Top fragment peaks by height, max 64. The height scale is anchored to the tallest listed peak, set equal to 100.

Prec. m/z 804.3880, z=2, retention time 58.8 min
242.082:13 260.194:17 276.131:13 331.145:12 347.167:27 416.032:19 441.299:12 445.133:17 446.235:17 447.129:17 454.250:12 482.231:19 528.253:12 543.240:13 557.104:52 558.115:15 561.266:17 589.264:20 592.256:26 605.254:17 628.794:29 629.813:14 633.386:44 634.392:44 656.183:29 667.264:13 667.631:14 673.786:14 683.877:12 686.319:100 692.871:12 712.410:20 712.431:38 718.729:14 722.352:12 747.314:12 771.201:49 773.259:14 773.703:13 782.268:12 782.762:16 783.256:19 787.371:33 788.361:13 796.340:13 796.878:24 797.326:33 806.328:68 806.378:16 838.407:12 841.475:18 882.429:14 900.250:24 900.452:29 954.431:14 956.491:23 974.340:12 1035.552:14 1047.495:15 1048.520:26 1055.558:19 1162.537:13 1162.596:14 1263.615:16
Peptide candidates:
* FQAVDFITPGTQHF | 99%
Molecular formula: C76H106N18O21; Precursor error: -10.3 ppm; Intensity explained: 24%; Observed mass: 1606.761 Da; Specificity: one end was not made by the enzyme; Order not fixed by the main ion series: F1-Q2, G10-F14
Peak assignments:
276.131: b2
347.167: b3
446.235: b4
543.240: b5-H2O
561.266: b5
589.264: y5
686.319: y6
722.352: y13-NH3 2+
787.371: y7
882.429: y8-H2O
900.452: y8
1047.495: y9
1162.537: y10

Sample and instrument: Conditions of this sample: organism: Macaca fascicularis; material: sperm. Digestion: trypsin. Mass spectrometer: timsTOF Pro.